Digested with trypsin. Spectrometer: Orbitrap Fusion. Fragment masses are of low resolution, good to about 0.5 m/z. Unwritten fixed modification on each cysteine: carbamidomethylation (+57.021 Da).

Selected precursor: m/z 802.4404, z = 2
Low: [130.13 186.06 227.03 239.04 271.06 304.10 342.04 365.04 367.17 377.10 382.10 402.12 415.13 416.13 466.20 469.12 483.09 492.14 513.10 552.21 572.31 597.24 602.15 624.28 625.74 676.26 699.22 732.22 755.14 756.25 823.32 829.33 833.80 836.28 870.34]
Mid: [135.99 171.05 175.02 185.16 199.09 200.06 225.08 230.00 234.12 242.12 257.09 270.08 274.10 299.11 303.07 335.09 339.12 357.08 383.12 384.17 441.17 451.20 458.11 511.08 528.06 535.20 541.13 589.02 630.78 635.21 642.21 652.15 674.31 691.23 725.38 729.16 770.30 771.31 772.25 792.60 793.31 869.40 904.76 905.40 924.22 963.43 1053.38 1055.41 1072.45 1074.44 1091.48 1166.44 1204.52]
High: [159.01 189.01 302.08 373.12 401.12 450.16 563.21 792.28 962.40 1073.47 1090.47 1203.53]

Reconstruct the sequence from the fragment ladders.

The neutral mass calculated from the precursor m/z 802.4404 and charge 2+ is 1602.866 Da.

From the C-terminus, the y series, with water plus one proton (19.018) as its origin:
y2 234.12: +215.10 = tentatively K/Q + S, or N + T, order unknown
y3 335.09: +100.97 = T
y4 450.16: +115.07 = D
y5 563.21: +113.05 = L/I
y6 691.23: +128.02 = K/Q
y7 792.28: +101.05 = T
y8 905.40: +113.12 = L/I
y9 962.40: +57.00 = G
y10 1090.47: +128.07 = K/Q
y11 1203.53: +113.06 = L/I
The whole peptide (MH+) lies 400.34 above the last y ion, matching residues left unassigned

Here is the b series, read from the N-terminus and starting from a proton (1.007):
b2 189.01: +188.00 = tentatively G + M, or S + T, order unknown
b3 302.08: +113.07 = L/I
b4 401.12: +99.04 = V
b6 642.21: +241.09 = tentatively K/Q + L/I, order unknown
b7 699.22: +57.01 = G

What the steps support is {188.00}LVL(K/Q)GLT(K/Q)LDT{215.10}; they leave the rest open. L is written for L/I.

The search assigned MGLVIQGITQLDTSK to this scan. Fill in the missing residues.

The gap of 188.00 is MG, calculated 188.062.
The gap of 215.10 is SK, calculated 215.127.
Total: 1602.865 Da calculated, 1602.866 Da from the precursor.

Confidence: 99%
Labelled peaks:
y2 234.12
y3 335.09
y4 450.16
y5 563.21
y6 691.23
y7 792.28
y8 905.40
y9 962.40
y10 1090.47
y11 1203.53
b2 189.01
b3 302.08
b4 401.12
b6 642.21
b7 699.22
y1-NH3 130.13
y10-H2O 1072.45
y10-NH3 1073.47
b2-H2O 171.05
b4-H2O 383.12
b6-H2O 624.28
a3 274.10
a4 373.12
b4 isotope 402.12
y4 isotope 451.20
y9 isotope 963.43
y10-NH3 isotope 1074.44
y10 isotope 1091.48
y11 isotope 1204.52